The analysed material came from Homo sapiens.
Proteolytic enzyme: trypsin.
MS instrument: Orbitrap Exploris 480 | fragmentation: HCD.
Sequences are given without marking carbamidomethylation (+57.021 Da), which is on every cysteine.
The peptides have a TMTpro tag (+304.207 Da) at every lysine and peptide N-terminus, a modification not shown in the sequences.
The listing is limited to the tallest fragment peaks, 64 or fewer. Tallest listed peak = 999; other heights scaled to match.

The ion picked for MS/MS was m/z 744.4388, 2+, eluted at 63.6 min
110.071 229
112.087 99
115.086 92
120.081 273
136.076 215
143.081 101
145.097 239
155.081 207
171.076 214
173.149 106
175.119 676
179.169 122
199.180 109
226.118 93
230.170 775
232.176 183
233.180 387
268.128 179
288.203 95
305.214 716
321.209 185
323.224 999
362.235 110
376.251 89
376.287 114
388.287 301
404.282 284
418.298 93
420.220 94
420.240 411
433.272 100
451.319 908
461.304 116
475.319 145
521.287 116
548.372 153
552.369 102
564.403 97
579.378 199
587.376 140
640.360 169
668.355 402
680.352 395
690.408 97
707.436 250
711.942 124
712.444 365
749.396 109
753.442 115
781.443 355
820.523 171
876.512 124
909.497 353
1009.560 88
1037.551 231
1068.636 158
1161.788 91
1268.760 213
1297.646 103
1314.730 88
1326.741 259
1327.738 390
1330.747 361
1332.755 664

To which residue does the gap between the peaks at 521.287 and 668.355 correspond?
Measured gap 147.068 versus residue mass 147.068: a match to phenylalanine (F).

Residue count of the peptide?
7 residues in total.

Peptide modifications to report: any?
Modifications to report: none.

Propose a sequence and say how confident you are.
DTFLQQK
Confidence: 0.99
Alternatives: -

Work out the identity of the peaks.
451.319 (y1 +K) | 579.378 (y2 +Q) | 707.436 (y3 +Q) | 820.523 (y4 +L) | 1068.636 (y6 +TF) | 420.240 (b1 +D) | 521.287 (b2 +T) | 668.355 (b3 +F) | 781.443 (b4 +L) | 909.497 (b5 +Q) | 1037.551 (b6 +Q) | 690.408 (y3-NH3) | 640.360 (a3) | 753.442 (a4) | 1009.560 (a6) | 120.081 (F immonium) | 305.214 (whole tag)

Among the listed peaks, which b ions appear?
b1, b2, b3, b4, b5 and b6.